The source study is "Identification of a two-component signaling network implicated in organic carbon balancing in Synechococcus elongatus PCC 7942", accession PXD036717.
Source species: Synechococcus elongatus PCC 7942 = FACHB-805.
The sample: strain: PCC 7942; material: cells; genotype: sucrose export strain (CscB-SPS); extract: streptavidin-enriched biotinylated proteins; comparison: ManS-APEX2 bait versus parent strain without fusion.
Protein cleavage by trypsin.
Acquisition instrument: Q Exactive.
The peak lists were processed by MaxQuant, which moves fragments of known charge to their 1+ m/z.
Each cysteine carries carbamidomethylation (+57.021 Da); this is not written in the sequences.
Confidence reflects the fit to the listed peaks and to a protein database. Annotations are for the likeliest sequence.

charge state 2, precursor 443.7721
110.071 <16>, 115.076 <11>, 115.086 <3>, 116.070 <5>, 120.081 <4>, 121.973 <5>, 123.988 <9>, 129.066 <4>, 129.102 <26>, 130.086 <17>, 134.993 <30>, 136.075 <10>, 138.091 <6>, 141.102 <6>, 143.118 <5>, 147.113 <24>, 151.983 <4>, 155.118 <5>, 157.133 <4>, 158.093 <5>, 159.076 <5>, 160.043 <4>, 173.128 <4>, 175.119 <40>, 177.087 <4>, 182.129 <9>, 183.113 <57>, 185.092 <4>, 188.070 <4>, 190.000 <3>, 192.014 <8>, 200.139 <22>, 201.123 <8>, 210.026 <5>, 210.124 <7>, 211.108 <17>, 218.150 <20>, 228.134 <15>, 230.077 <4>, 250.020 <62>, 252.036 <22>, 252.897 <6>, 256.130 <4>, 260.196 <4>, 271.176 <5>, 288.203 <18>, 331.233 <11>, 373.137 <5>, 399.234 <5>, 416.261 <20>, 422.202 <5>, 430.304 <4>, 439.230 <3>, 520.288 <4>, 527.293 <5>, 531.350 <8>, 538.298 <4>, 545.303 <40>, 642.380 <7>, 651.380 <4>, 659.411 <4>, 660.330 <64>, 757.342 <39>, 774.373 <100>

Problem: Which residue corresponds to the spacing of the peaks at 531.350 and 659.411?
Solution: For a gap of 128.061, the match is glutamine (Q), with residue mass 128.059.

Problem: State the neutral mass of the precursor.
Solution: A neutral mass of 885.530 Da follows from (m/z − 1.00728) × 2.

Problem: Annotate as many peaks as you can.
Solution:
129.102 y1-H2O+
147.113 y1+
200.139 a2+
218.150 y2+
211.108 b2-NH3+
130.086 y1-NH3+
228.134 b2+
331.233 y3+
531.350 y5+
201.123 y2-NH3+
210.124 b2-H2O+
642.380 y6-NH3+
430.304 y4+
651.380 b6-H2O+
659.411 y6+
538.298 b5-H2O+
439.230 b4-H2O+

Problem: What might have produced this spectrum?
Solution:
1. QVQTVLAK, probability 99%

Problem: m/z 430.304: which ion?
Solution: m/z 430.304 represents y4+, namely the last 4 residues (VLAK), charge 1+.